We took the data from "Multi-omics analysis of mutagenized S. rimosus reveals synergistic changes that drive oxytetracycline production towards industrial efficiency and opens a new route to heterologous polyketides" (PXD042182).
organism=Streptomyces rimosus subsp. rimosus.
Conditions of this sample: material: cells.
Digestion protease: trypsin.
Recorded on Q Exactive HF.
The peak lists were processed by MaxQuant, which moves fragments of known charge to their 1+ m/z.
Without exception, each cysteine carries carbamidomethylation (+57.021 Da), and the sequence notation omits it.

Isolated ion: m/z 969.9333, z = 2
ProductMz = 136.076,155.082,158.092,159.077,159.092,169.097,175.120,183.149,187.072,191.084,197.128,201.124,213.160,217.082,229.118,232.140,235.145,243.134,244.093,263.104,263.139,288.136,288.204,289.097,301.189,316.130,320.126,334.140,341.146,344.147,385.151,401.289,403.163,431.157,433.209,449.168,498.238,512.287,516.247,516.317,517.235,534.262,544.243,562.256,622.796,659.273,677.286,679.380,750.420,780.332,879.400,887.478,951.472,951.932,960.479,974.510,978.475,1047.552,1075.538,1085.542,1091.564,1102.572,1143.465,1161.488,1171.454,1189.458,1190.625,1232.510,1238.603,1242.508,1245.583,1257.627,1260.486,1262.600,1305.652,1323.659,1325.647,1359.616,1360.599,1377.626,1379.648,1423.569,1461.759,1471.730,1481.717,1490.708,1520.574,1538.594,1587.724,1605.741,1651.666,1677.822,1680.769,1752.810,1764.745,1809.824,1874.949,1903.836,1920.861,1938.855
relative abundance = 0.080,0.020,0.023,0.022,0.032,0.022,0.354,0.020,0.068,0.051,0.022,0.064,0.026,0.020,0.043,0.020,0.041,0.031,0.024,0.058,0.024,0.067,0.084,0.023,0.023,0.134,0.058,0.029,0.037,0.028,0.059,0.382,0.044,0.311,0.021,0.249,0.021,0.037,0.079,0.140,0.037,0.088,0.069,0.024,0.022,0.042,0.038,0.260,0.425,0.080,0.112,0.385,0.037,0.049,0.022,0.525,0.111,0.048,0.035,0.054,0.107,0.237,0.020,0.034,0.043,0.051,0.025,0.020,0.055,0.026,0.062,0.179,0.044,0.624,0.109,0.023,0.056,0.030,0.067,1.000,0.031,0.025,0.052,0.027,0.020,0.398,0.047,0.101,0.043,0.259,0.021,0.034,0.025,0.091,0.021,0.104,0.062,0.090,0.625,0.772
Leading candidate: EGFDIDCQSHAYDLLR
ID confidence: 0.99
Mods: only the fixed ones
Intensity explained: 67%
Cleavages seen: 15 of 15
From protein: DNA ligase (ligA, A0ABY3YZN0)
Taxon: Streptomyces rimosus
Precursor neutral mass: 1937.852 Da
Order taken from the database: none
Ion assignments: 1377.626 -> y11, 1262.600 -> y10, 974.510 -> y8, 750.420 -> y6, 1490.708 -> y12, 887.478 -> y7, 401.289 -> y3, 175.120 -> y1, 431.157 -> b4-H2O, 679.380 -> y5, 1605.741 -> y13, 449.168 -> b4, 1102.572 -> y9, 516.317 -> y4, 316.130 -> b3-H2O, 1809.824 -> y15, 1538.594 -> b13, 1752.810 -> y14, 534.262 -> a5, 288.204 -> y2, 136.076 -> imm. Y, 544.243 -> b5-H2O, 187.072 -> b2, 1360.599 -> y11-NH3, 201.124 -> internal DI-CO, 1245.583 -> y10-NH3, 320.126 -> internal GFD, 263.104 -> internal FD, 1085.542 -> y9-NH3, 1189.458 -> b10, 1520.574 -> b13-H2O, 1171.454 -> b10-H2O, 1587.724 -> y13-H2O, 229.118 -> internal DI, 659.273 -> b6-H2O, 677.286 -> b6, 1359.616 -> y11-H2O, 334.140 -> b3, 344.147 -> internal DID, 1423.569 -> b12, 562.256 -> b5, 158.092 -> y1-NH3, 289.097 -> internal CQ, 159.077 -> a2, 622.796 -> y10-H2O(2+), 1764.745 -> b15, 433.209 -> internal GFDI, 1651.666 -> b14